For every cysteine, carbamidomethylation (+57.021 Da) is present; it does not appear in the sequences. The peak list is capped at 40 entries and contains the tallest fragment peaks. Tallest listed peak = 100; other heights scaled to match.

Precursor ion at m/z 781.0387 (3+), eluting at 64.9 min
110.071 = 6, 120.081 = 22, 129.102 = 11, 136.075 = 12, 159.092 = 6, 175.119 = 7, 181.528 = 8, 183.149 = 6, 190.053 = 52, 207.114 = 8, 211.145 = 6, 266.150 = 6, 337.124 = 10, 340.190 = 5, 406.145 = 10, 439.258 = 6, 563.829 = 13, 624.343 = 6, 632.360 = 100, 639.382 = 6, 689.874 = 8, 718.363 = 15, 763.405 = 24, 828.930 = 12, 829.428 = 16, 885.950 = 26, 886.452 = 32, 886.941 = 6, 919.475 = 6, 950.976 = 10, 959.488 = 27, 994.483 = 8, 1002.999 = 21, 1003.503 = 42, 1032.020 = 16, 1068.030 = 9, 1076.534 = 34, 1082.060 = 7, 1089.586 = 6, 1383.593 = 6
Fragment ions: 175.119 = y1, 563.829 = y9^2, 632.360 = y10^2, 689.874 = y11^2, 763.405 = y12^2, 828.930 = y13^2, 885.950 = y14^2, 959.488 = y15^2, 1002.999 = y16^2, 1076.534 = y17^2, 190.053 = b1, 337.124 = b2, 950.976 = y15-17^2, 994.483 = y16-17^2, 1068.030 = y17-17^2, 406.145 = b3-18, 183.149 = PI-28 internal, 211.145 = PI internal, 110.071 = immonium H, 120.081 = immonium F, 829.428 = y13^2 M+1, 886.452 = y14^2 M+1, 1003.503 = y16^2 M+1
Putative peptide: [Acetyl]-M[Oxidation]FSFNMFDHPIPRVFQNR, very strong, 99%
Modified residues: acetylation on the N-terminus and oxidation on M1
Cleavages seen: 10 of 17
From protein: Ubiquitin recognition factor in ER-associated degradation protein 1 (UFD1, Q92890)
Position in protein: 1-18
Taxon: Homo sapiens

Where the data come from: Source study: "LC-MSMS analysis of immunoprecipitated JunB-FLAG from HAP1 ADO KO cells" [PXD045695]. Sampled organism(s): Homo sapiens. Sample details: strain: HAP1; material: cells; genotype: ADO knockout, transfected with JUNB-FLAG plasmid; health: chronic myelogenous leukemia derived cell line; treatment: non-targeting control siRNA; dose: 25 nM siRNA; medium: IMDM; extract: JUNB-FLAG immunoprecipitation (Flag-Trap), Arg-C digest. Setup: Orbitrap Eclipse, HCD.